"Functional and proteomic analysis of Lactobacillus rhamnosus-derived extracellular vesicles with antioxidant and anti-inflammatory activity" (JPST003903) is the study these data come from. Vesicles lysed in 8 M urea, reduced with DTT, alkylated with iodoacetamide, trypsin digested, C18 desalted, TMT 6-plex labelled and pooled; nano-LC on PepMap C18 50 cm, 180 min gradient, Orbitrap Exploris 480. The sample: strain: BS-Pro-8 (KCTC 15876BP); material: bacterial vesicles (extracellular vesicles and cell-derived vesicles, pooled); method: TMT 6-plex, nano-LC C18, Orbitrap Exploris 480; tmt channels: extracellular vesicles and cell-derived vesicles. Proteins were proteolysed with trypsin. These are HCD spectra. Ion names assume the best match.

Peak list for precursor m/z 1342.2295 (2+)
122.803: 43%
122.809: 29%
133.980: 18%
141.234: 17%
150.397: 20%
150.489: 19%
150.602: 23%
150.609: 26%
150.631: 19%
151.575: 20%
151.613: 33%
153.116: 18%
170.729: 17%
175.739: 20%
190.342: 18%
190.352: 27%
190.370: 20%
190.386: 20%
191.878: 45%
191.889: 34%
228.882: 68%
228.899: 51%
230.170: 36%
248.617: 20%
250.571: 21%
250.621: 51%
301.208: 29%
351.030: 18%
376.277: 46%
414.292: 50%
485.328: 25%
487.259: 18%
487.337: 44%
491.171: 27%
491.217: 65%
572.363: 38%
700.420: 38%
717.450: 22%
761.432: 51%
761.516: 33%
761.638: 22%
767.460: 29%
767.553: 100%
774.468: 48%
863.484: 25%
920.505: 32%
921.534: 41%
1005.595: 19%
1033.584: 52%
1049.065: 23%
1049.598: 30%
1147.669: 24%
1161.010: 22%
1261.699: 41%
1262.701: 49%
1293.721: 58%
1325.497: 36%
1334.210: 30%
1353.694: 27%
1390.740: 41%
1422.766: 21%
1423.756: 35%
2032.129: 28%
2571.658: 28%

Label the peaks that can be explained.
- 376.277: y1
- 717.450: y5
- 774.468: y6
- 921.534: y7
- 1049.598: y8
- 1293.721: y10
- 1422.766: y11
- 301.208: b1
- 414.292: b2
- 485.328: b3
- 572.363: b4
- 700.420: b5
- 863.484: b6
- 920.505: b7
- 1033.584: b8
- 1261.699: b10
- 1390.740: b11
- 1005.595: a8
- 230.170: whole tag
- 1262.701: b10 13C

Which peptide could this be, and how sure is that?
(+229.16)-ALASQYGLLDEPFQFGGQGVK(+229.16) (99%)

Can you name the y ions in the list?
y1, y5, y6, y7, y8, y10 and y11.